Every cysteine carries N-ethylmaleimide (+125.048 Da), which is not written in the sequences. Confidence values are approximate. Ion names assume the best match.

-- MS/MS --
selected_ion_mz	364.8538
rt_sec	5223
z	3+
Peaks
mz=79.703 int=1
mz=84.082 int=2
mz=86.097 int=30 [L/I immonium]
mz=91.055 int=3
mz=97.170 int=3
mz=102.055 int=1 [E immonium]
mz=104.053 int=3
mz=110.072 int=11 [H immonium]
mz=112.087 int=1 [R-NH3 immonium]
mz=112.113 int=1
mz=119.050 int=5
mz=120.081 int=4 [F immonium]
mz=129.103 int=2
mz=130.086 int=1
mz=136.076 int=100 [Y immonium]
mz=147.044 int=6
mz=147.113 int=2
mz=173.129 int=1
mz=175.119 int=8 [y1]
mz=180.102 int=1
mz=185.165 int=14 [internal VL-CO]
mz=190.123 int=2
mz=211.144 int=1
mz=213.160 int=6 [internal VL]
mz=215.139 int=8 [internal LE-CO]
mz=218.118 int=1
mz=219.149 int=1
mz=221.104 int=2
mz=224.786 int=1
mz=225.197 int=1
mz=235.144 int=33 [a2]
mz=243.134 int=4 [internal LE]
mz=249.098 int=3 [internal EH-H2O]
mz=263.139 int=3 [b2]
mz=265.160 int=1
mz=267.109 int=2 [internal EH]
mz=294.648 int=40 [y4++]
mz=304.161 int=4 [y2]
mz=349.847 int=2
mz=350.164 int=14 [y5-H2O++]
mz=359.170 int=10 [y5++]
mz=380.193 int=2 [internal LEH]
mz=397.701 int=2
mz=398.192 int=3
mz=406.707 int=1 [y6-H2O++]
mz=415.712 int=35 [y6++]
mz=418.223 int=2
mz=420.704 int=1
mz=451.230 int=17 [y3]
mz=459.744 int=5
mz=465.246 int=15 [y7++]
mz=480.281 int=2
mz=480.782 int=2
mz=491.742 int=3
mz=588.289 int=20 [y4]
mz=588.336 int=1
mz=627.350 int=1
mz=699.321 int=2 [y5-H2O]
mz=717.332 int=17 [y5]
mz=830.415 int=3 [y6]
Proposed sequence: YVLEHFER (confidence 0.99)
Modifications: none
Elemental formula: C51H73N13O14
Bonds covered: 7 of 7
Source protein: FI07923p (Karybeta3, Q9VN44)
Protein positions: 801-808
Taxon: Drosophila melanogaster
Residues whose order the peaks leave open: none

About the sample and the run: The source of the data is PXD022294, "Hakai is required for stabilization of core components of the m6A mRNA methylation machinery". Sample origin: Drosophila melanogaster. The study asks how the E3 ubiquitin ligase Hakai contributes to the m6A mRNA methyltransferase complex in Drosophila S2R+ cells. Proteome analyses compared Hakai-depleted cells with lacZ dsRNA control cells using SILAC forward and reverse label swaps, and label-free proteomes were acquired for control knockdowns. Conditions of this sample: strain: S2R+; material: cells; genotype: control knockdown (lacZ dsRNA). Protease for the digest: trypsin. Instrument: Q Exactive Plus; fragmentation: HCD.